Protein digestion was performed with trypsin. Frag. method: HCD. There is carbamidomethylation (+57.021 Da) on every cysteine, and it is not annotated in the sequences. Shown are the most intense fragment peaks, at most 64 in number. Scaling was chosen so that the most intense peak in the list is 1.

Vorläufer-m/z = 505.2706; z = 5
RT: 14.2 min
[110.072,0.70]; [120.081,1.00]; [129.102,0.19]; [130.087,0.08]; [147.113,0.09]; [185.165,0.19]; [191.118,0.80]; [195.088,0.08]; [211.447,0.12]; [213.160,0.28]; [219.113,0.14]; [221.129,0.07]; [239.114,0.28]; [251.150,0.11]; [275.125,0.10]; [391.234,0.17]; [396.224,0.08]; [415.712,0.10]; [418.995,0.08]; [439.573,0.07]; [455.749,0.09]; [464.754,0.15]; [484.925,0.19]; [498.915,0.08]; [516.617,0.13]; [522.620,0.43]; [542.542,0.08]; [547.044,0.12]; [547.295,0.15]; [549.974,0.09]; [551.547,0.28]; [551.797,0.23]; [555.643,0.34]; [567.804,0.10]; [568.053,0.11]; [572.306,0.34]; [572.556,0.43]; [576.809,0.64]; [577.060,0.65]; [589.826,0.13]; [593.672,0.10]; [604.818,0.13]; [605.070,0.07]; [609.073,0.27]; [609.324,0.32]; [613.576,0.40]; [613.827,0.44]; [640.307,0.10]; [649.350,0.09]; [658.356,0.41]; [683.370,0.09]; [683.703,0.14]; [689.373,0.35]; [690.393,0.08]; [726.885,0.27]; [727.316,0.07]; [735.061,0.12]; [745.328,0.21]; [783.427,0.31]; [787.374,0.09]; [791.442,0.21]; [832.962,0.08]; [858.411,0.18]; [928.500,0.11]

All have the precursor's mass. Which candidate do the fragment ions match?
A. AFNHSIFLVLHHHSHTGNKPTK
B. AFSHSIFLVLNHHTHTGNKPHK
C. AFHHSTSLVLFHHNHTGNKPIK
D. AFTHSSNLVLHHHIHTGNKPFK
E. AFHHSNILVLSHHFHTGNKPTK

D

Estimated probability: 99%
Fragment matches: y1 +K (147.113); y3 +PF (391.234); y6 +GNK (690.393); y7 +T (791.442); y7^2+ (396.224); y8 +H (928.500); y8^2+ (464.754); y10^2+ +HI (589.826); y11^2+ +H (658.356); y12^2+ +H (726.885); y12^3+ (484.925); y13^2+ +L (783.427); y13^3+ (522.620); y14^2+ +V (832.962); y14^3+ (555.643); y18^3+ (689.373); y19^3+ +H (735.061); b2 +AF (219.113); b7 (745.328); b8 +L (858.411); y1-18 (129.102); y1-17 (130.087); y8-18^2+ (455.749); y11-18^2+ (649.350); b7-18 (727.316); a2 (191.118); int LV-28 (185.165); int LV (213.160); int TH (239.114); int LH (251.150); int HH (275.125); immonium H (110.072); immonium F (120.081)